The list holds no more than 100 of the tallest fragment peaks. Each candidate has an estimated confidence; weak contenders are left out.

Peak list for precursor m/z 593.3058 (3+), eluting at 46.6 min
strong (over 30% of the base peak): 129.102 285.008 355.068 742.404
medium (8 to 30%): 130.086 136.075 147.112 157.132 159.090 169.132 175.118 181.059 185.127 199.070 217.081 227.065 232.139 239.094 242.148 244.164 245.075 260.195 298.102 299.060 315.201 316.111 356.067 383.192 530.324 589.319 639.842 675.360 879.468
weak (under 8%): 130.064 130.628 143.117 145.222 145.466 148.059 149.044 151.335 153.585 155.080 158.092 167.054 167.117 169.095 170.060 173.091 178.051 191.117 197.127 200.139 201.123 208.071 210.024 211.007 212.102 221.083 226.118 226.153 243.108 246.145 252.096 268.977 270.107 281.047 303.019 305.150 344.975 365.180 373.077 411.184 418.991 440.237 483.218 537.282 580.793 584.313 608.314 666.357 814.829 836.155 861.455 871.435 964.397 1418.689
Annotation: 147.112 -> y1 | 260.195 -> y2 | 530.324 -> y5 | 742.404 -> y7 | 879.468 -> y8 | 440.237 -> y8 2+ | 589.319 -> y11 2+ | 639.842 -> y12 2+ | 675.360 -> y13 2+ | 245.075 -> b2 | 316.111 -> b3 | 129.102 -> y1-H2O | 130.086 -> y1-NH3 | 861.455 -> y8-H2O | 666.357 -> y13-H2O 2+ | 227.065 -> b2-H2O | 298.102 -> b3-H2O | 411.184 -> b4-H2O | 217.081 -> a2 | 483.218 -> int PDAAQ
Peptide candidates:
- EDAIATGLQHPDAAQLK | 99%
Modifications: none; Elemental formula: C76H124N22O27; Calculated monoisotopic mass: 1776.9006 Da; Mass error: -2.8 ppm; Share of listed intensity explained: 33%; Cleavages seen: 10 of 16; Protein match: RND efflux system, membrane fusion protein (NITMOv2_0024, A0A0K2G6A9)

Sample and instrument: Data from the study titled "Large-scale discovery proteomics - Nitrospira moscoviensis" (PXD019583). The sample analysed here came from Nitrospira moscoviensis. Protease for the digest: trypsin. MS used: Q Exactive.